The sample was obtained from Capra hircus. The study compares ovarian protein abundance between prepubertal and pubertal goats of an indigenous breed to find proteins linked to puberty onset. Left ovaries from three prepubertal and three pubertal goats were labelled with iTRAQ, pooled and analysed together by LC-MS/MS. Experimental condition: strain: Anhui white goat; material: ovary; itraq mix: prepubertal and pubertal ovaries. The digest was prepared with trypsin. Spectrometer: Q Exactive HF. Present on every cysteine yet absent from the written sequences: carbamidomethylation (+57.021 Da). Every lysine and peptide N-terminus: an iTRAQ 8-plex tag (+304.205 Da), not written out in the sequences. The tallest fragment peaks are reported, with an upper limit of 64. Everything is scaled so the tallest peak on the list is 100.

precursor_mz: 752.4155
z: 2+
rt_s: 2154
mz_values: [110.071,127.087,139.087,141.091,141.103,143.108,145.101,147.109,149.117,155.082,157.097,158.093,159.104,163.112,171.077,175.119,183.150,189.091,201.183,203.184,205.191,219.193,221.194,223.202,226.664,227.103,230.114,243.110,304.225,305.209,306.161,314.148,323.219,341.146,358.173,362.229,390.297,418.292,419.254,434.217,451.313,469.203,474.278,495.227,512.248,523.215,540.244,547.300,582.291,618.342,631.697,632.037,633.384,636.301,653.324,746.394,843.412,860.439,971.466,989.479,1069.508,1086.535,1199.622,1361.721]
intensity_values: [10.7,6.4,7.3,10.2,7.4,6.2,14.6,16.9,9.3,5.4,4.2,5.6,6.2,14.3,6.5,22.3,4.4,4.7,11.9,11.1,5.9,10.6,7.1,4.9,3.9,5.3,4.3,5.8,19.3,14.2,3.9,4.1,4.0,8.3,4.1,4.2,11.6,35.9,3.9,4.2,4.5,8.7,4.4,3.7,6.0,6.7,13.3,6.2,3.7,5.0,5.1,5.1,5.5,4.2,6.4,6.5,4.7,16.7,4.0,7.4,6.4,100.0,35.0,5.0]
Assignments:
y(1): 175.12
y(2): 306.16
y(3): 434.22
y(4): 547.30
y(5): 618.34
y(6): 746.39
y(7): 860.44
y(8): 989.48
y(9): 1086.54
b(1): 418.29
y(1)-NH3: 158.09
y(7)-NH3: 843.41
y(8)-H2O: 971.47
y(9)-NH3: 1069.51
a(1): 390.30
int. PEN: 341.15
int. PENQ: 469.20
int. PENQA: 540.24
int. PENQAI: 653.32
Likeliest peptide: LPENQAIQMR
Reliability: 99%
Other candidates: none in contention
PTMs: only the fixed ones
Formula: C57[13C]7H110N19[15N]O19S
Calculated mass: 1502.8182 Da
Share of listed intensity explained: 44%
Bonds covered: 9 of 9
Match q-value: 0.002
Neutral mass: 1502.816 Da